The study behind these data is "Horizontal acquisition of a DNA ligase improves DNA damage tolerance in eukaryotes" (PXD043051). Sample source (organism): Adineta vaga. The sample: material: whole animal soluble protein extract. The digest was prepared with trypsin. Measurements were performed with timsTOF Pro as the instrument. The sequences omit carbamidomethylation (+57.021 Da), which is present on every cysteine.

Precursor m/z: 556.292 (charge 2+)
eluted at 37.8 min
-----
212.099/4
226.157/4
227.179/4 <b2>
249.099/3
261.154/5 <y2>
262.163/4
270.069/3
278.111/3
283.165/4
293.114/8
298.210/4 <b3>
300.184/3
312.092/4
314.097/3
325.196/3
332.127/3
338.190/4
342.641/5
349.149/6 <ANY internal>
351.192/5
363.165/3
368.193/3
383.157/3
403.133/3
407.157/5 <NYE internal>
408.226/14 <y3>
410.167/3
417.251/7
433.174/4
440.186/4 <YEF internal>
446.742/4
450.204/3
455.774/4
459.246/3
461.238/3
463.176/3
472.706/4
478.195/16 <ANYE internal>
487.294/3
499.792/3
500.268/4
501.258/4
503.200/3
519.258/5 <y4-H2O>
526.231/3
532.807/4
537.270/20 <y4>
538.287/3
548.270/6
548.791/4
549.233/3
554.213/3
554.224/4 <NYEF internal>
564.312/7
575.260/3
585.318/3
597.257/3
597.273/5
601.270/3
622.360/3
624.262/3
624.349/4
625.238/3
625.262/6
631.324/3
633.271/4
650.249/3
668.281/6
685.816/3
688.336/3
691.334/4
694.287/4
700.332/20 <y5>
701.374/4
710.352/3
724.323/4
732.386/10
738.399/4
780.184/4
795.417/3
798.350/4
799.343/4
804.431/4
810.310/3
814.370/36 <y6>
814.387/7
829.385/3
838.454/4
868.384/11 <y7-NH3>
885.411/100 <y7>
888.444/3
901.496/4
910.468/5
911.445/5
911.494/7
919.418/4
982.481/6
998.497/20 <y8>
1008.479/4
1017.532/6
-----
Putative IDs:
1) LIANYEFNK (99%)
PTMs: none
Explained intensity: 45%
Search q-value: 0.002
Precursor neutral mass: 1110.569 Da
Order not shown by the fragments: N8-K9